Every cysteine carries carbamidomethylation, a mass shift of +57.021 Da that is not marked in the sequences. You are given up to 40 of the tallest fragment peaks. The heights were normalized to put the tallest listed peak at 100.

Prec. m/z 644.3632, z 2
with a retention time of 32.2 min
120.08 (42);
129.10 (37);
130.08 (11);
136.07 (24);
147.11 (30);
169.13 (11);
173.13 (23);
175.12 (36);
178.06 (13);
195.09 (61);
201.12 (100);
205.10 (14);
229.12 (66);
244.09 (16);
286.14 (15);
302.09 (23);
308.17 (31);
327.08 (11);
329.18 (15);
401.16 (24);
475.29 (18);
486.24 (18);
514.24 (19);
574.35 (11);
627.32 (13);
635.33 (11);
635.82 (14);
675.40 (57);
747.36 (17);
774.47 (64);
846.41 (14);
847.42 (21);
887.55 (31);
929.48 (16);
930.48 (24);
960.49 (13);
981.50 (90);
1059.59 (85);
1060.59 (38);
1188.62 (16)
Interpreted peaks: 147.11 [y1] | 475.29 [y4] | 574.35 [y5] | 675.40 [y6] | 774.47 [y7] | 887.55 [y8] | 1059.59 [y10] | 1188.62 [y11] | 229.12 [b2] | 286.14 [b3] | 401.16 [b4] | 514.24 [b5] | 129.10 [y1-18] | 130.08 [y1-17] | 201.12 [a2] | 302.09 [int(EGD)] | 329.18 [int(TVQ)]
Peptide: VEGDIVTVQSLK (confidence 99%)
Formula: C56H98N14O20
Calculated mass: 1286.7082 Da
Bond coverage: 9 of 11
Order not fixed by the main ion series: Q9-L11

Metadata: The peptides come from proteins digested with trypsin. Note that the data were acquired on Orbitrap Exploris 480 with HCD fragmentation.